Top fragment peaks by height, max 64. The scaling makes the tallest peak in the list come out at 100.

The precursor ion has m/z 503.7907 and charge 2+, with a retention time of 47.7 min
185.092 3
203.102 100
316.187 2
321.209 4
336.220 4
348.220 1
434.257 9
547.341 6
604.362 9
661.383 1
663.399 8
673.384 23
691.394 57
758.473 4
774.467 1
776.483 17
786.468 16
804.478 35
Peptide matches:
#1 [TMTpro]-ELGSLPS (very strong, 98%)
Modified residues: a TMTpro tag on the N-terminus
Bonds covered: 5 of 6
From protein: Cullin-9 (Cul9, Q80TT8)
Taxon: Mus musculus
Peptide ends: one end was not made by the enzyme
Order not shown by the fragments: P6-S7
Fragment annotation:
203.102 y2
316.187 y3
434.257 b1
547.341 b2
604.362 b3
691.394 b4
804.478 b5
185.092 y2-H2O
673.384 b4-H2O
786.468 b5-H2O
663.399 a4
776.483 a5

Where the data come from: The sample comes from Mus musculus. Sample details: extract: streptavidin-enriched biotinylated proteins; fraction: fraction 3. Proteolysis was carried out with trypsin. Method used for fragmentation: HCD.